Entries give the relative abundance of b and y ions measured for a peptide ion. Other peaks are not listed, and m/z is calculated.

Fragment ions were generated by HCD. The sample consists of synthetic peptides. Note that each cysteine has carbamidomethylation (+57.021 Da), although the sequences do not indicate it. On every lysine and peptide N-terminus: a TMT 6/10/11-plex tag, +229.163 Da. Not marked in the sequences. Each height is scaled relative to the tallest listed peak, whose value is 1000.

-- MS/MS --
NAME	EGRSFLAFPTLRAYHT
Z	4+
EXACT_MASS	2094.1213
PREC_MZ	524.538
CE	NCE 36
1) {120.0655, 180} y1
2) {257.1244, 60} y2
3) {286.6713, 70} b3(2+)
4) {330.1873, 30} b4(2+)
5) {359.2128, 30} b1
6) {403.7216, 50} b5(2+)
7) {430.5715, 10} y11(3+)
8) {460.2636, 130} b6(2+)
9) {479.7589, 90} y8(2+)
10) {495.7821, 430} b7(2+)
11) {535.6418, 280} b12(3+)
12) {553.2931, 20} y9(2+)
13) {559.3209, 280} b13(3+)
14) {569.3163, 340} b8(2+)
15) {613.6754, 1000} b14(3+)
16) {617.8427, 30} b9(2+)
17) {645.3537, 60} y11(2+)
18) {647.3260, 30} y5
19) {659.3674, 330} b4
20) {668.3666, 50} b10(2+)
21) {724.9086, 30} b11(2+)
22) {861.4577, 30} y7
23) {958.5105, 90} y8
24) {990.5570, 30} b7

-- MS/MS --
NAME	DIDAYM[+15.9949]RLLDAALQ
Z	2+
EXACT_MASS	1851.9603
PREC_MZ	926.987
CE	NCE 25
1) {147.0764, 120} y1
2) {260.1605, 120} y2
3) {345.1971, 160} b1
4) {458.2812, 40} b2
5) {573.3082, 440} b3
6) {644.3453, 40} b4
7) {668.8602, 40} b9(2+)
8) {726.3737, 960} b10(2+)
9) {761.8923, 120} b11(2+)
10) {797.4108, 400} b12(2+)
11) {853.9529, 1000} b13(2+)
12) {1280.6667, 200} y11
13) {1395.6937, 80} y12

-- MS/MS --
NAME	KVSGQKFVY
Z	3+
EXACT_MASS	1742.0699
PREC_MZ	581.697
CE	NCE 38
1) {182.0812, 478} y1
2) {294.2177, 1000} b1(2+)
3) {343.7519, 609} b2(2+)
4) {387.2679, 783} b3(2+)
5) {415.7787, 304} b4(2+)
6) {479.8079, 739} b5(2+)
7) {587.4281, 435} b1
8) {658.4369, 435} b6(2+)
9) {686.4965, 174} b2
10) {731.9711, 391} b7(2+)
11) {785.4759, 739} y4
12) {830.5500, 87} b4
13) {913.5345, 174} y5
14) {958.6086, 174} b5
15) {970.5559, 348} y6
16) {1057.5880, 522} y7
17) {1156.6564, 217} y8

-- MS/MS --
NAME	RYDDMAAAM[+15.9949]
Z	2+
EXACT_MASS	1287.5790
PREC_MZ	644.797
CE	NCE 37
1) {166.0532, 630} y1
2) {237.0903, 290} y2
3) {308.1275, 40} y3
4) {386.2713, 60} b1
5) {390.1979, 1000} b4(2+)
6) {455.7181, 350} b5(2+)
7) {491.2367, 830} b6(2+)
8) {526.7552, 940} b7(2+)
9) {562.2738, 320} b8(2+)
10) {664.3616, 170} b3
11) {779.3885, 550} b4
12) {910.4290, 270} b5
13) {981.4661, 460} b6
14) {1052.5033, 450} b7
15) {1123.5404, 140} b8

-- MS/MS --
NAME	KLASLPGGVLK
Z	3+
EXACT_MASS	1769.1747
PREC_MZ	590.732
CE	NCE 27
1) {294.2177, 10} b1(2+)
2) {350.7597, 30} b2(2+)
3) {376.2757, 90} y1
4) {386.2783, 80} b3(2+)
5) {400.2656, 500} y6(2+)
6) {429.7943, 200} b4(2+)
7) {456.8076, 40} y7(2+)
8) {486.3363, 1000} b5(2+)
9) {489.3598, 130} y2
10) {534.8627, 40} b6(2+)
11) {563.3734, 70} b7(2+)
12) {587.4281, 10} b1
13) {588.4282, 30} y3
14) {591.8842, 80} b8(2+)
15) {592.3842, 40} y10(2+)
16) {641.4184, 140} b9(2+)
17) {645.4497, 40} y4
18) {697.9604, 40} b10(2+)
19) {702.4711, 100} y5
20) {799.5239, 460} y6
21) {858.5813, 30} b4
22) {971.6653, 160} b5
23) {999.6400, 20} y8

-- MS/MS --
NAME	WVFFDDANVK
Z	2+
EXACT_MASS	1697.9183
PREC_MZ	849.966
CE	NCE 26
1) {376.2757, 660} y1
2) {416.2495, 880} b1
3) {475.3441, 210} y2
4) {515.3179, 910} b2
5) {589.3871, 150} y3
6) {660.4242, 1000} y4
7) {662.3864, 470} b3
8) {775.4511, 750} y5
9) {809.4548, 230} b4
10) {890.4781, 290} y6
11) {924.4817, 620} b5
12) {1037.5465, 430} y7
13) {1039.5087, 800} b6
14) {1110.5458, 100} b7
15) {1184.6149, 800} y8
16) {1224.5887, 180} b8
17) {1283.6833, 590} y9
18) {1323.6571, 250} b9

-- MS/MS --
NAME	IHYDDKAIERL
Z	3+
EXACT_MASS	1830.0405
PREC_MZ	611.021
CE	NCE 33
1) {288.2030, 227} y2
2) {343.2543, 409} b1
3) {417.2456, 45} y3
4) {479.8160, 864} y6(2+)
5) {480.3132, 500} b2
6) {537.3295, 1000} y7(2+)
7) {594.8429, 136} y8(2+)
8) {601.3668, 45} y5
9) {615.8478, 136} b6(2+)
10) {651.3663, 182} b7(2+)
11) {676.3746, 136} y9(2+)
12) {707.9084, 182} b8(2+)
13) {744.9041, 682} y10(2+)
14) {758.4034, 364} b4
15) {772.4297, 273} b9(2+)
16) {873.4304, 273} b5

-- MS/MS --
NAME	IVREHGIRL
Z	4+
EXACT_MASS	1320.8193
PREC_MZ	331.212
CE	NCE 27
1) {132.1019, 20} y1
2) {201.1472, 50} y3(2+)
3) {229.6579, 50} y4(2+)
4) {288.2030, 630} y2
5) {288.8466, 540} b5(3+)
6) {298.1874, 80} y5(2+)
7) {299.7155, 300} b3(2+)
8) {307.8538, 60} b6(3+)
9) {343.2543, 240} b1
10) {362.7086, 20} y6(2+)
11) {364.2368, 520} b4(2+)
12) {397.5822, 30} b8(3+)
13) {401.2871, 300} y3
14) {432.7663, 320} b5(2+)
15) {440.7592, 80} y7(2+)
16) {442.3227, 40} b2
17) {458.3085, 1000} y4
18) {461.2770, 220} b6(2+)
19) {490.2934, 210} y8(2+)
20) {517.8190, 30} b7(2+)
21) {595.3674, 30} y5
22) {724.4100, 10} y6
23) {727.4664, 20} b4

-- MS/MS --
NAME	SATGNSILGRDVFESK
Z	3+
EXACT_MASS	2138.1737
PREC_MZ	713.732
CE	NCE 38
1) {317.2022, 550} b1
2) {376.2757, 600} y1
3) {388.2393, 380} b2
4) {463.3078, 1000} y2
5) {489.2870, 280} b3
6) {546.3085, 170} b4
7) {555.3113, 50} y7(2+)
8) {583.8220, 100} y8(2+)
9) {592.3503, 470} y3
10) {593.8407, 260} b10(2+)
11) {640.3640, 90} y9(2+)
12) {651.3542, 660} b11(2+)
13) {660.3514, 400} b5
14) {696.9061, 50} y10(2+)
15) {700.8884, 90} b12(2+)
16) {739.4188, 660} y4
17) {740.4221, 260} y11(2+)
18) {747.3834, 770} b6
19) {774.4226, 90} b13(2+)
20) {797.4435, 60} y12(2+)
21) {825.9543, 220} y13(2+)
22) {838.4872, 330} y5
23) {838.9439, 280} b14(2+)
24) {860.4675, 500} b7
25) {876.4781, 160} y14(2+)
26) {882.4599, 70} b15(2+)
27) {911.9966, 140} y15(2+)
28) {953.5141, 250} y6
29) {973.5516, 160} b8
30) {1030.5730, 60} b9
31) {1166.6367, 40} y8

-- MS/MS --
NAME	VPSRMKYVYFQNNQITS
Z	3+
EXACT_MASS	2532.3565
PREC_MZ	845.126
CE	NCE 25
1) {1107.5984, 1000} b14(2+)

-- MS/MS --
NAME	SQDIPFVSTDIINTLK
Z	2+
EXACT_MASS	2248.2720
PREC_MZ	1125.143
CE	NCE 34
1) {317.2022, 50} b1
2) {376.2757, 220} y1
3) {445.2608, 60} b2
4) {489.3598, 90} y2
5) {560.2878, 1000} b3
6) {590.4075, 100} y3
7) {673.3718, 620} b4
8) {704.4504, 170} y4
9) {770.4246, 30} b5
10) {788.9610, 10} y12(2+)
11) {817.5345, 90} y5
12) {917.4930, 90} b6
13) {930.6185, 110} y6
14) {1016.5614, 110} b7
15) {1045.6455, 40} y7
16) {1103.5934, 40} b8
17) {1146.6931, 40} y8
18) {1233.7252, 130} y9
19) {1319.6681, 90} b10
20) {1332.7936, 40} y10
21) {1432.7521, 30} b11
22) {1479.8621, 20} y11
23) {1545.8362, 20} b12
24) {1576.9148, 260} y12
25) {1689.9988, 60} y13
26) {1805.0258, 10} y14

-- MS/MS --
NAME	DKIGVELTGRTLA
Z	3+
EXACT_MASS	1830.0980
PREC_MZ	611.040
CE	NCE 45
1) {203.1390, 100} y2
2) {304.1867, 20} y3
3) {345.1971, 590} b1
4) {351.7312, 330} b2(2+)
5) {408.2732, 160} b3(2+)
6) {436.7839, 530} b4(2+)
7) {460.2878, 40} y4
8) {486.3181, 340} b5(2+)
9) {517.3093, 120} y5
10) {550.8394, 1000} b6(2+)
11) {607.3815, 230} b7(2+)
12) {618.3569, 120} y6
13) {657.9053, 80} b8(2+)
14) {686.4160, 100} b9(2+)
15) {702.4550, 30} b2
16) {731.4410, 160} y7
17) {743.9614, 110} y12(2+)
18) {860.4836, 90} y8
19) {871.5325, 20} b12(2+)
20) {872.5605, 30} b4
21) {959.5520, 40} y9
22) {971.6290, 30} b5
23) {1016.5735, 160} y10
24) {1100.6716, 30} b6
25) {1129.6576, 80} y11
26) {1213.7556, 20} b7

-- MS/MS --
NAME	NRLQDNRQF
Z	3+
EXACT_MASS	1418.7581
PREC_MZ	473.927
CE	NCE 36
1) {166.0863, 190} y1
2) {250.6608, 200} b2(2+)
3) {344.2131, 150} b1
4) {371.2321, 160} b4(2+)
5) {428.7455, 1000} b5(2+)
6) {485.7670, 390} b6(2+)
7) {563.8176, 220} b7(2+)
8) {564.2889, 740} y4
9) {679.3158, 240} y5
10) {807.3744, 220} y6
11) {920.4584, 130} y7
12) {970.5267, 50} b6

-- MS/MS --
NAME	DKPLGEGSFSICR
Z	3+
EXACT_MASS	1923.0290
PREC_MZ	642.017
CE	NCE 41
1) {175.1190, 640} y1
2) {335.1496, 150} y2
3) {345.1971, 970} b1
4) {351.7312, 340} b2(2+)
5) {400.2575, 160} b3(2+)
6) {448.2337, 70} y3
7) {456.7996, 270} b4(2+)
8) {485.3103, 160} b5(2+)
9) {535.2657, 180} y4
10) {549.8316, 350} b6(2+)
11) {578.3423, 450} b7(2+)
12) {611.7979, 40} y11(2+)
13) {621.8583, 1000} b8(2+)
14) {682.3341, 120} y5
15) {695.3926, 460} b9(2+)
16) {702.4550, 110} b2
17) {738.9086, 470} b10(2+)
18) {769.3661, 100} y6
19) {790.4268, 790} y12(2+)
20) {795.4506, 80} b11(2+)
21) {826.3876, 560} y7
22) {875.4659, 130} b12(2+)
23) {955.4302, 150} y8
24) {1012.4517, 540} y9
25) {1098.6559, 40} b6
26) {1125.5358, 190} y10
27) {1222.5885, 840} y11
28) {1242.7095, 20} b8